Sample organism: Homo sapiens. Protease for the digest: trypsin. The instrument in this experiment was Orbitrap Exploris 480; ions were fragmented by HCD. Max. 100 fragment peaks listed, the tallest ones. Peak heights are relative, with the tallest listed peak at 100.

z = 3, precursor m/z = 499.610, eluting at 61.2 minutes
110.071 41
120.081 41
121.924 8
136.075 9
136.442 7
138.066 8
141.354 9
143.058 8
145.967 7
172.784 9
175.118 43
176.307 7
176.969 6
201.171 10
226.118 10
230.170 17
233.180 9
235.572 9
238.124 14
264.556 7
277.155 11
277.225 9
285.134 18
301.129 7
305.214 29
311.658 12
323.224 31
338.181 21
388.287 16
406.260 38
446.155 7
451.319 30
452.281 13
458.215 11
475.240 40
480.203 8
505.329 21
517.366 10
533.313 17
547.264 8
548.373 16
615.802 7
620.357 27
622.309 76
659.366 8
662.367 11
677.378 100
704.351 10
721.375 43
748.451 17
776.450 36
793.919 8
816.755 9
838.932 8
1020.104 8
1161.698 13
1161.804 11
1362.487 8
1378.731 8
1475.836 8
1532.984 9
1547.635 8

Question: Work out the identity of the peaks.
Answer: b4 at 677.378 | y4 at 622.309 | y1 at 175.118 | y5 at 721.375 | imm(H) at 110.071 | imm(F) at 120.081 | y3 at 475.240 | b1 at 406.260 | b5 at 776.450 | intact tag at 305.214 | b3 at 620.357 | y2 at 338.181 | b2 at 505.329 | internal FH at 285.134 | a5 at 748.451 | y3++ at 238.124 | y4++ at 311.658 | y3-NH3 at 458.215 | y5-NH3 at 704.351 | imm(Y) at 136.075 | internal VFHY at 547.264 | b4-H2O at 659.366 | internal HY at 301.129

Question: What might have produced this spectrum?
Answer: [+304.2071]-TVDGVVFHYR (almost certain, 99%)

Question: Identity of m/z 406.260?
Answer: The ion b1 gives the peak at m/z 406.260; it corresponds to the first residue (T), charge 1+.

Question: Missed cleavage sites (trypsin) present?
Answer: No missed cleavages.